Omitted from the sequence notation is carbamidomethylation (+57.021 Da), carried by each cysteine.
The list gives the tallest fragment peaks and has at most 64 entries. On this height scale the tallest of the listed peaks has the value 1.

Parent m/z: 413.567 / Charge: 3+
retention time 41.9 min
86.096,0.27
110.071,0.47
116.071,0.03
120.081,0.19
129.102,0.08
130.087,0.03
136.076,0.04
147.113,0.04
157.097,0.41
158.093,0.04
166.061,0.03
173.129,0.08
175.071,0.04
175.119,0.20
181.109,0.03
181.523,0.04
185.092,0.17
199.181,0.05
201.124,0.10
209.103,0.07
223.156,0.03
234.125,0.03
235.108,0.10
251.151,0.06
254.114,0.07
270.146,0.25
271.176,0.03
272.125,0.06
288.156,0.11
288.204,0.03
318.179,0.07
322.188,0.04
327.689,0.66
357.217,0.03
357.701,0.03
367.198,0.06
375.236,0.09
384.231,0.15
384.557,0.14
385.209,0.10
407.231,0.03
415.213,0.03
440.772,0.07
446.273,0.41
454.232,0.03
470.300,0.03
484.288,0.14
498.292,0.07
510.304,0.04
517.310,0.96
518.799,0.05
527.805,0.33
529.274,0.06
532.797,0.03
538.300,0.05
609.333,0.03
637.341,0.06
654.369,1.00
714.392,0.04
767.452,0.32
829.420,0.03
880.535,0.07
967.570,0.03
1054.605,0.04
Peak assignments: y1 175.119, y2 288.204, y3 375.236, y4 446.273, y5 517.310, y6 654.369, y6^2 327.689, y7 767.452, y7^2 384.231, y8 880.535, y8^2 440.772, y9 967.570, y9^2 484.288, y10 1054.605, y10^2 527.805, y11^3 384.557, b2 185.092, b3 272.125, b11^2 532.797, y1-NH3 158.093, y2-NH3 271.176, y6-NH3 637.341, y10-H2O^2 518.799, b3-H2O 254.114, b5-H2O 454.232, a2 157.097, int. SL-CO 173.129, int. SS 175.071, int. HA-CO 181.109, int. SL 201.124, int. HA 209.103, int. IH-CO 223.156, int. IH 251.151, int. SSL-H2O 270.146, int. SSL 288.156, int. IHA 322.188, int. PSSL 385.209, int. PSSLI 498.292, Imm-L/I 86.096, Imm-H 110.071
Assignment: SPSSLIHAASLR (99%)
Formula: C53H91N17O17
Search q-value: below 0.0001
From protein: Oxidoreductase, 2OG-Fe(II) oxygenase family protein (TGME49_290920, S8G8I7)
Residues: 319-330
Taxon: Toxoplasma gondii
Precursor neutral mass: 1237.679 Da

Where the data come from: The sample was obtained from Toxoplasma gondii ME49. Sample conditions: strain: ME49; extract: in-gel tryptic digest. Enzyme used for proteolysis: trypsin. Note that the instrument was Orbitrap Eclipse.